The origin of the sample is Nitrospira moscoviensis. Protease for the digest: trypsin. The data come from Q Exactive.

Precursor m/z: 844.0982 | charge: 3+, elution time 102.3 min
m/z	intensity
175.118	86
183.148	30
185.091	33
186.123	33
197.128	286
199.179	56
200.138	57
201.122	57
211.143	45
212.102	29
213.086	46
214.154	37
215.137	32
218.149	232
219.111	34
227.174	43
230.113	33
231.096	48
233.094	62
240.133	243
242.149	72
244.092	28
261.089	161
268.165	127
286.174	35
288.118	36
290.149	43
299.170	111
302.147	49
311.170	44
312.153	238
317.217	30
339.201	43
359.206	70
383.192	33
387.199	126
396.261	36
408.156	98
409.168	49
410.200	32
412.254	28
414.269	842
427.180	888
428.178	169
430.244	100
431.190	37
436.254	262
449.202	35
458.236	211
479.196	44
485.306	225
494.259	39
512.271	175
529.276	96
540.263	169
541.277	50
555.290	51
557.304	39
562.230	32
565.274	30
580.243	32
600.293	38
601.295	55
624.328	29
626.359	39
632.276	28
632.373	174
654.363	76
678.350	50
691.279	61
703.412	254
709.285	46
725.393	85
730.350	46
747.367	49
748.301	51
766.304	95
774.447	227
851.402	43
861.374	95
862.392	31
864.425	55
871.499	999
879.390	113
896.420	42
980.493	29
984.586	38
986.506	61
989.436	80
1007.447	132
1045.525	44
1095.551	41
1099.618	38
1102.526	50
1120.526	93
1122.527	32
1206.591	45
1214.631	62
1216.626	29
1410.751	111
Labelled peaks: y9 (871.499); PVDD internal (427.180); y4 (414.269); PV internal (197.128); y9^2 (436.254); y7 (703.412); PAA internal (240.133); PVD internal (312.153); y2 (218.149); y8 (774.447); y5 (485.306); PAAFA internal (458.236); y6 (632.373); PVDDI internal (540.263); b2 (261.089); b9 (1007.447); APV internal (268.165); PAAF internal (387.199); b8 (879.390); y14 (1410.751); GLQ internal (299.170); b3 (408.156); b8-H2O (861.374); b7 (766.304); b10 (1120.526); b9-H2O (989.436); LQ internal (242.149); a2 (233.094); y12 (1214.631); b6-H2O (691.279); y2-NH3 (201.122); y2-H2O (200.138); PAAFAP internal (555.290); b7-H2O (748.301); b10-H2O (1102.526); TE internal (231.096); b6 (709.285); TE-H2O internal (213.086); IP internal (211.143); b4 (479.196); AAF internal (290.149); QIP internal (339.201); y11 (1099.618); y10 (984.586); LQ-CO internal (214.154); y4-H2O (396.261); TEG internal (288.118); EFAT internal (449.202); FA internal (219.111); b5-H2O (562.230); b5 (580.243); IP-CO internal (183.148); y3 (317.217); GLQI internal (412.254)
Candidate: MEFATEGLQIPVDDIPAAFAPVAK (prob. 99%)
Chemical formula: C116H180N26O35S; Cleavages seen: 20 of 23; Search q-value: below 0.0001; Protein match: Formyltetrahydrofolate deformylase (purU, A0A0K2G6V3); Protein positions: 55-78; Neutral mass: 2529.273 Da; Residues whose order the peaks leave open: M1-E2, P11-V12, A23-K24